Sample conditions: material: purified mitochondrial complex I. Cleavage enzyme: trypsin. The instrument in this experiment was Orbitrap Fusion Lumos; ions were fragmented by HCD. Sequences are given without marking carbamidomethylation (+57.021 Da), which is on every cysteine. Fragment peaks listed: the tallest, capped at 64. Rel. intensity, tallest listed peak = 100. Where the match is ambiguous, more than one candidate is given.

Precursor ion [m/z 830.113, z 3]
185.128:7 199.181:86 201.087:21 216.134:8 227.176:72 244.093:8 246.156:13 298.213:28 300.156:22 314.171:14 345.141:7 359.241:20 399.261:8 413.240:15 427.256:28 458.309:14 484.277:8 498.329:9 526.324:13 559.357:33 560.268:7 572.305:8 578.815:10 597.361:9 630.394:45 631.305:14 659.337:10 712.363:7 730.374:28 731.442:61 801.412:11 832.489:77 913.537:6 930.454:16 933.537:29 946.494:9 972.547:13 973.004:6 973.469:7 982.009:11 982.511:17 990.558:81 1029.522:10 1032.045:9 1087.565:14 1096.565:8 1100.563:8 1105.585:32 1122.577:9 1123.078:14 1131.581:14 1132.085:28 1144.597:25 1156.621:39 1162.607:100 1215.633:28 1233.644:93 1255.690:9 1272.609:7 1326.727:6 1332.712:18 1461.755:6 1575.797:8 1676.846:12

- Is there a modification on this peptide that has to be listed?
  No, there is none to report.

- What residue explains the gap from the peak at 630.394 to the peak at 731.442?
  A difference of 101.048 is observed; it matches threonine (T), residue mass 101.048.

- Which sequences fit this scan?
  LLAEVASKTNEVAGDGTTTATVLAR - firm

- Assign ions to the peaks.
  LA internal at 185.128, a(2) at 199.181, AE internal at 201.087, SK internal at 216.134, b(2) at 227.176, NE internal at 244.093, y(2) at 246.156, b(3) at 298.213, AEV internal at 300.156, LAE internal at 314.171, TNE internal at 345.141, y(3) at 359.241, a(4) at 399.261, LAEV internal at 413.240, b(4) at 427.256, y(4) at 458.309, a(5) at 498.329, b(5) at 526.324, y(5) at 559.357, b(11)++ at 578.815, b(6) at 597.361, y(6) at 630.394, y(7) at 731.442, y(8) at 832.489, b(9) at 913.537, y(9) at 933.537, y(19)++ at 946.494, y(10)-H2O at 972.547, y(20)-H2O++ at 973.004, y(20)++ at 982.009, y(20)++ iso1 at 982.511, y(10) at 990.558, y(11)-H2O at 1087.565, y(11) at 1105.585, y(23)-H2O++ at 1122.577, y(23)-NH3++ at 1123.078, y(23)++ at 1131.581, y(23)++ iso1 at 1132.085, y(12)-H2O at 1144.597, b(11) at 1156.621, y(12) at 1162.607, y(13)-H2O at 1215.633, y(13) at 1233.644, b(12) at 1255.690, b(13) at 1326.727, y(14) at 1332.712, y(15) at 1461.755, y(16) at 1575.797, y(17) at 1676.846

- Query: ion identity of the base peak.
  Assignment for m/z 1162.607: y(12), i.e. the last 12 residues (GDGTTTATVLAR), charge 1+.

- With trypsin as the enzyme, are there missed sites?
  1, after K8.

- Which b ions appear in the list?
  b2, b3, b4, b5, b6, b9, b11, b12 and b13.